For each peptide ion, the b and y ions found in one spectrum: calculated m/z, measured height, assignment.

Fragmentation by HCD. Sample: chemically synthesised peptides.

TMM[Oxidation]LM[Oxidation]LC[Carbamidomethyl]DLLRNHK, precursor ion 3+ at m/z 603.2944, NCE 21
147.113 <25%> y1
233.095 <21%> b2
380.131 <7%> b3
528.274 <3%> y8^2
584.816 <10%> y9^2
658.334 <26%> y10^2
714.876 <41%> y11^2
788.394 <100%> y12^2
831.385 <3%> b13^2
853.914 <5%> y13^2

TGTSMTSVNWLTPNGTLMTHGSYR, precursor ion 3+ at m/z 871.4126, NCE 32
159.076 <9%> b2
175.119 <7%> y1
260.124 <5%> b3
310.151 <3%> y5^2
347.156 <3%> b4
360.675 <3%> y6^2
426.195 <3%> y7^2
478.197 <4%> b5
482.236 <13%> y4
482.737 <4%> y8^2
561.772 <4%> y10^2
618.793 <6%> y11^2
619.295 <14%> y5
667.320 <63%> y12^2
717.843 <26%> y13^2
720.342 <24%> y6
774.385 <5%> y14^2
851.383 <21%> y7
879.388 <3%> b9
924.446 <5%> y16^2
964.467 <15%> y8
1017.497 <4%> y18^2
1065.515 <11%> y9
1122.536 <16%> y10
1133.541 <3%> y20^2
1219.559 <3%> b23^2
1236.579 <14%> y11
1333.632 <100%> y12
1434.679 <36%> y13
1547.763 <12%> y14

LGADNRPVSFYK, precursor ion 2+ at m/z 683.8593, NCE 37
147.113 <100%> y1
171.113 <39%> b2
242.150 <9%> b3
310.176 <79%> y2
314.164 <2%> b6^2
357.177 <8%> b4
362.690 <3%> b7^2
412.225 <4%> b8^2
455.741 <8%> b9^2
457.245 <14%> y3
505.775 <20%> y8^2
544.277 <20%> y4
563.288 <2%> y9^2
598.807 <4%> y10^2
627.317 <52%> y11^2
627.321 <52%> b6
724.374 <3%> b7
740.398 <19%> y6
823.442 <17%> b8
896.499 <4%> y7
910.474 <53%> b9
1010.542 <29%> y8
1057.542 <62%> b10
1125.569 <16%> y9
1196.606 <11%> y10
1220.606 <19%> b11
1253.627 <29%> y11

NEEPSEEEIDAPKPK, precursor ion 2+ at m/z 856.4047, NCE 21
244.093 <51%> b2
244.166 <13%> y2
373.135 <57%> b3
469.313 <13%> y4
470.188 <2%> b4
540.350 <34%> y5
557.220 <1%> b5
655.377 <9%> y6
670.341 <85%> y12^2
686.263 <3%> b6
734.862 <54%> y13^2
768.461 <5%> y7
799.383 <8%> y14^2
815.305 <6%> b7
897.504 <10%> y8
944.348 <3%> b8
1026.547 <10%> y9
1057.432 <5%> b9
1155.589 <3%> y10
1172.459 <23%> b10
1242.621 <5%> y11
1243.496 <7%> b11
1339.674 <100%> y12
1468.717 <10%> y13

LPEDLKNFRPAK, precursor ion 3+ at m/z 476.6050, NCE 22
147.113 <1%> y1
211.144 <5%> b2
315.203 <1%> y3
340.187 <1%> b3
348.700 <1%> b6^2
366.711 <2%> y6^2
430.759 <1%> y7^2
455.214 <6%> b4
487.301 <15%> y8^2
544.814 <5%> y9^2
557.306 <1%> b9^2
568.298 <1%> b5
605.833 <1%> b10^2
609.336 <33%> y10^2
618.372 <1%> y5
641.351 <5%> b11^2
657.862 <100%> y11^2
696.393 <1%> b6
732.415 <2%> y6
973.594 <1%> y8

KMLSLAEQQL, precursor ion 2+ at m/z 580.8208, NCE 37
132.102 <51%> y1
260.160 <20%> y2
373.227 <41%> b3
460.259 <34%> b4
573.343 <89%> b5
644.380 <100%> b6
773.423 <69%> b7
901.481 <34%> b8

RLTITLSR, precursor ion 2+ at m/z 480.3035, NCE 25
175.119 <100%> y1
262.151 <5%> y2
270.192 <5%> b2
371.240 <5%> b3
375.235 <5%> y3
393.248 <5%> b7^2
476.283 <10%> y4
484.324 <14%> b4
585.372 <15%> b5
589.367 <8%> y5
690.414 <19%> y6
698.456 <42%> b6
785.488 <64%> b7
803.499 <54%> y7

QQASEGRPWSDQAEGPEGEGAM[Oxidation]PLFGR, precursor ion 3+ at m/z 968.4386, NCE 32
175.119 <26%> y1
232.140 <29%> y2
257.124 <22%> b2
328.162 <12%> b3
379.209 <23%> y3
492.293 <7%> y4
589.346 <100%> y5
638.803 <29%> y12^2
736.381 <16%> y6
757.359 <14%> b7
807.418 <14%> y7
814.358 <10%> b15^2
864.440 <44%> y8
993.482 <18%> y9
1050.504 <45%> y10
1179.546 <16%> y11
1180.540 <11%> y22^2
1242.550 <19%> b11
1276.599 <20%> y12
1288.577 <21%> y24^2
1324.096 <20%> y25^2
1333.620 <36%> y13
1462.663 <12%> y14
1570.688 <19%> b14

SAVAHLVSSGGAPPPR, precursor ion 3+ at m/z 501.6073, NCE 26
159.076 <4%> b2
175.119 <3%> y1
233.642 <50%> y4^2
269.161 <1%> y5^2
272.172 <1%> y2
369.224 <14%> y3
466.277 <100%> y4
483.754 <7%> b11^2
537.314 <2%> y5
579.325 <8%> b6
594.336 <9%> y6
616.325 <9%> b14^2
623.339 <1%> y13^2
651.357 <7%> y7
672.873 <4%> y14^2
678.393 <12%> b7
738.389 <2%> y8
765.425 <6%> b8
825.421 <5%> y9
909.479 <2%> b10
966.500 <22%> b11
1037.537 <10%> b12

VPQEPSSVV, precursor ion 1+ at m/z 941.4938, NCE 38
197.128 <46%> b2
217.155 <12%> y2
304.187 <7%> y3
325.187 <77%> b3
391.219 <5%> y4
454.230 <100%> b4
488.271 <62%> y5
725.346 <6%> b7

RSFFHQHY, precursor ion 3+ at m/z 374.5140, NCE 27
160.074 <2%> y2^2
182.081 <97%> y1
244.140 <16%> b2
292.632 <36%> y4^2
319.140 <39%> y2
338.172 <16%> b5^2
366.167 <8%> y5^2
391.209 <100%> b3
402.201 <44%> b6^2
447.199 <24%> y3
470.730 <27%> b7^2
483.217 <5%> y7^2
538.277 <79%> b4
584.258 <28%> y4
675.336 <39%> b5
731.326 <7%> y5
803.395 <63%> b6

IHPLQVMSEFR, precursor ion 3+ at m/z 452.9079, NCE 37
175.119 <36%> y1
251.150 <77%> b2
295.176 <3%> b5^2
322.187 <86%> y2
348.203 <10%> b3
451.230 <14%> y3
461.287 <19%> b4
538.262 <100%> y4
589.346 <30%> b5
669.302 <54%> y5
688.414 <10%> b6
768.371 <16%> y6

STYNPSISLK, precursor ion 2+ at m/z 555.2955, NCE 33
147.113 <11%> y1
189.087 <18%> b2
260.197 <5%> y2
322.703 <8%> y6^2
347.229 <23%> y3
352.150 <2%> b3
379.724 <1%> y7^2
460.313 <8%> y4
461.256 <1%> y8^2
466.193 <2%> b4
547.345 <9%> y5
644.398 <100%> y6
758.441 <32%> y7
921.504 <25%> y8
1022.552 <1%> y9

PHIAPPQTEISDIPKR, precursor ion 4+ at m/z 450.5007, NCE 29
175.119 <35%> y1
200.637 <12%> y3^2
235.119 <37%> b2
258.650 <34%> b5^2
303.214 <9%> y2
307.176 <20%> b6^2
348.203 <18%> b3
358.208 <16%> y6^2
371.206 <8%> b7^2
400.267 <57%> y3
414.751 <36%> y7^2
419.240 <100%> b4
421.730 <13%> b8^2
428.570 <10%> y11^3
460.921 <13%> y12^3
479.272 <16%> y8^2
513.351 <26%> y4
516.293 <81%> b5
529.796 <60%> y9^2
586.309 <17%> b11^2
593.825 <8%> y10^2
613.346 <14%> b6
628.378 <18%> y5
642.351 <16%> y11^2
715.410 <71%> y6
741.404 <11%> b7
828.494 <33%> y7